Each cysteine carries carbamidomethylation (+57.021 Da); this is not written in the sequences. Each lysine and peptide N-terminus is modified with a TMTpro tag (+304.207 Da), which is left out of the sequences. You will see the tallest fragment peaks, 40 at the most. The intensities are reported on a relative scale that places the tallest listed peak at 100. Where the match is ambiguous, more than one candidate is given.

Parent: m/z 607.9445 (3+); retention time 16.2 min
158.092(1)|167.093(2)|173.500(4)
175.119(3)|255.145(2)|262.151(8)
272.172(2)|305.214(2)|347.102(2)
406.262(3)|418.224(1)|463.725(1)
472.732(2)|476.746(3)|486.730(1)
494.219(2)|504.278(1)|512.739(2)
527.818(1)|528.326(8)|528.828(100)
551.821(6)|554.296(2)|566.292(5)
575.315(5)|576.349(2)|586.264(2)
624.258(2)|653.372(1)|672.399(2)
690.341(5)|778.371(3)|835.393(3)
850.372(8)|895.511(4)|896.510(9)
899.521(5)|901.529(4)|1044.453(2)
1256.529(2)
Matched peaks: {"175.119": "y1+", "262.151": "y2+", "504.278": "y4+", "575.315": "y5+", "690.341": "y6+", "850.372": "y7+", "494.219": "y8++", "1044.453": "y9+", "1256.529": "y11+", "406.262": "b1+", "566.292": "b2+", "778.371": "b4+", "835.393": "b5+", "486.730": "b6++", "624.258": "b8++", "158.092": "y1-NH3+", "347.102": "internal CDA", "305.214": "cleaved tag"}
Proposed peptide: TCPDGHCDALESR, very strong, 99%
Modified residues: only the fixed ones
Theoretical neutral mass: 1820.8106 Da
Bonds covered: 10 of 12
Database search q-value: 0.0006
Residues the ladder does not order: P3-D4, L10-E11

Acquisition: The sample comes from Rattus norvegicus. Recorded for this sample: material: whole brain. For digestion, trypsin was used. Mass spectrometer Orbitrap Fusion, fragmentation HCD.